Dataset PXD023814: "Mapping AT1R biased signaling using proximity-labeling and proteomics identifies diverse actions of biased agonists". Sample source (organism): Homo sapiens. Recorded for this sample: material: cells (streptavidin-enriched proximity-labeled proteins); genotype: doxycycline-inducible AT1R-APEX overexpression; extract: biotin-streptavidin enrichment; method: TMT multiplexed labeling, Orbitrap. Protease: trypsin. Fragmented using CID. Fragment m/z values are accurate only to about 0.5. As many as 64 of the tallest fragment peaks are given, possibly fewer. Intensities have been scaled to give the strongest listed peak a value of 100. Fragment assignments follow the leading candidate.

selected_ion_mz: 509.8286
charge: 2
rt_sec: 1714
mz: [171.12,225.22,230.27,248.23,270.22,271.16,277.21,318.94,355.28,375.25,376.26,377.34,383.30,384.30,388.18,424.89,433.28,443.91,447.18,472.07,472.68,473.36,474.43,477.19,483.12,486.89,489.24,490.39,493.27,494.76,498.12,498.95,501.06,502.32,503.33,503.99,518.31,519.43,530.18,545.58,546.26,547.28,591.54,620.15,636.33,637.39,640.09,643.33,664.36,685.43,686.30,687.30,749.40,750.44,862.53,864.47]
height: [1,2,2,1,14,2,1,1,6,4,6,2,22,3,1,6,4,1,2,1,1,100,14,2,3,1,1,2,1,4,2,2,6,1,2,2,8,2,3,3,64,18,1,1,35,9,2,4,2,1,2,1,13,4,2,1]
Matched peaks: 270.22 -> b3+, 355.28 -> a4+, 375.25 -> y4++, 376.26 -> y1+, 377.34 -> y1+ M+1, 383.30 -> b4+, 384.30 -> b4+ M+1, 424.89 -> y5++, 473.36 -> y2+, 474.43 -> y2+ M+1, 518.31 -> a5+, 546.26 -> b5+, 547.28 -> b5+ M+1, 636.33 -> y3+, 637.39 -> y3+ M+1, 643.33 -> b6+, 749.40 -> y4+, 750.44 -> y4+ M+1
ID: GLVIYPK(tmt)
Reliability: 98%
Mods: a TMT 6/10/11-plex tag on K7; Formula: C47[13C]4H84N9[15N]O11; Precursor mass error: +0.1 ppm; Explained intensity: 82%; Bonds covered: 5 of 6; Protein match: Ephrin-B1 (EFNB1, P98172); Neutral mass: 1017.643 Da; Order not fixed by the main ion series: G1-L2